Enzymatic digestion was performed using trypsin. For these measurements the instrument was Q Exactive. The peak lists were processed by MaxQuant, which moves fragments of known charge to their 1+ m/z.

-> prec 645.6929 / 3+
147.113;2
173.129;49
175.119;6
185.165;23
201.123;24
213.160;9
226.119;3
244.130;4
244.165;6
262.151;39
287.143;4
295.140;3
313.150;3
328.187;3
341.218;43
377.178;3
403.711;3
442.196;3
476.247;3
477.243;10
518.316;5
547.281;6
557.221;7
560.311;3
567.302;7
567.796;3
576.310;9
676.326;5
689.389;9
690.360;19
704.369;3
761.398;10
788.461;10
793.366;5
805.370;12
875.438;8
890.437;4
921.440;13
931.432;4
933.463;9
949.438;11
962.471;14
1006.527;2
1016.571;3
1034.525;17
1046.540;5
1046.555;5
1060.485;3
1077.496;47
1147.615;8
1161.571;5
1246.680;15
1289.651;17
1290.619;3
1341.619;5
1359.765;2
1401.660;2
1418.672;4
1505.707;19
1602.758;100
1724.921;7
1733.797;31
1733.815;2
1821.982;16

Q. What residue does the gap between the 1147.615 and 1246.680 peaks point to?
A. Peak-to-peak difference 99.065; matches valine (V), residue mass 99.068.

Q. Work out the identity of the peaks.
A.
m/z 175.119: y1
m/z 477.243: y5
m/z 576.310: y6
m/z 689.389: y7
m/z 788.461: y8
m/z 1016.571: y10
m/z 1724.921: y17
m/z 1821.982: y18
m/z 1034.525: b10
m/z 1147.615: b11
m/z 1246.680: b12
m/z 1359.765: b13
m/z 1006.527: a10

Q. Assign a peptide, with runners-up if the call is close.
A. IPGGKESIHDIVLVGGSTR
Confidence: almost certain
Not ruled out: none

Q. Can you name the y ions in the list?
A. y1, y5, y6, y7, y8, y10, y17 and y18.

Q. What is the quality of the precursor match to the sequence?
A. That is an error of -0.9 ppm, since the calculated m/z is 645.6935.